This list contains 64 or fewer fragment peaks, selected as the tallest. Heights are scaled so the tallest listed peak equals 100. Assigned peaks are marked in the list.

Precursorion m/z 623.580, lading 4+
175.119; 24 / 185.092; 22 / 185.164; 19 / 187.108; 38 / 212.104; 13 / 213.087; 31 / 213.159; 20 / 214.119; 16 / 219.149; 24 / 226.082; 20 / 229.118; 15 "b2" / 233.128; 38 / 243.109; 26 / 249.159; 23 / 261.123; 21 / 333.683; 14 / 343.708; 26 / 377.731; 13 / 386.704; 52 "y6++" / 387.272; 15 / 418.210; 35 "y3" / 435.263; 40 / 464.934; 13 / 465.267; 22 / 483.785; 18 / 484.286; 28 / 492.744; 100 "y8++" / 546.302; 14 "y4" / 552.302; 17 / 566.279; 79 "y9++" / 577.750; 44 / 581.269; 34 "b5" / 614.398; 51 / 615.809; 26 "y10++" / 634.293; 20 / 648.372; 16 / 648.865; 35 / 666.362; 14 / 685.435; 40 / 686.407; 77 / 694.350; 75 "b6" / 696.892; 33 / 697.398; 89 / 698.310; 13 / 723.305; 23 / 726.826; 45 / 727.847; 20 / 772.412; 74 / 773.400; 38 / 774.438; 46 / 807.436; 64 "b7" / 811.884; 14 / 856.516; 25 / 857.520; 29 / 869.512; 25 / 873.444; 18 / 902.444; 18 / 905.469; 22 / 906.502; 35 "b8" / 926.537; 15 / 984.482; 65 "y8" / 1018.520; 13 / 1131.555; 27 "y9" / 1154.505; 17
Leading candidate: IDTHNIIVNQLVFPDPEKPC[Propionamide]K
Estimated confidence: secure
Could also be: none found
PTMs: propionamide on C20; Elemental formula: C112H179N29O33S; Intensity explained: 31%; Backbone bonds with an ion: 11 of 20; Precursor neutral mass: 2490.291 Da

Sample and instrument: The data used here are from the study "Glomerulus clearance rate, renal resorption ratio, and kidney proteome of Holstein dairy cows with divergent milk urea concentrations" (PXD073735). The specimen is from Bos taurus. Sample details: strain: German Holstein; material: kidney cortex and medulla; medium: total mixed ration, 15% crude protein. The proteins were cleaved with trypsin. What were the spectra measured on? Q Exactive HF.